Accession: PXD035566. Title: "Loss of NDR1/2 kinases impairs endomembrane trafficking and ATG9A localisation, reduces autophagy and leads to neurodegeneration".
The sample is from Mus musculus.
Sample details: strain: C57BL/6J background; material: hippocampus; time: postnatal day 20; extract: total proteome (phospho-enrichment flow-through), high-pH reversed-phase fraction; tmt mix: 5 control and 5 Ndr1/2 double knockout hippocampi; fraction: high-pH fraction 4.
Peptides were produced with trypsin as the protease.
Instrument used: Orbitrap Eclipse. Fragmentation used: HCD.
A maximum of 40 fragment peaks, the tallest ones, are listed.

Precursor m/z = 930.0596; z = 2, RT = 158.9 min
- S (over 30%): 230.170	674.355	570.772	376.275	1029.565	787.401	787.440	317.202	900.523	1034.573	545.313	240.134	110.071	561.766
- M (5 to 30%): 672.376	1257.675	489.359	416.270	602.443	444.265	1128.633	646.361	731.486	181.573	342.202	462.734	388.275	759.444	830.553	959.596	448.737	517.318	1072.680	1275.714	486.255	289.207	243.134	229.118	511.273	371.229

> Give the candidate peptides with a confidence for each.
1. (tmt)-SVEELLEVELLK(tmt), 99%

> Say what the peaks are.
internal-VE (229.12) | tag ion (230.17) | internal-EL (243.13) | a1 (289.21) | b1 (317.20) | internal-LEV (342.20) | y1 (376.28) | a2 (388.28) | b2 (416.27) | y2 (489.36) | a3 (517.32) | b3 (545.31) | y3 (602.44) | a4 (646.36) | b4 (674.36) | y4 (731.49) | a5 (759.44) | b5 (787.44) | y5 (830.55) | b6 (900.52) | y6 (959.60) | b7 (1029.57) | y7 (1072.68) | b8 (1128.63) | b9 (1257.68)

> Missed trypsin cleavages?
Count: 0.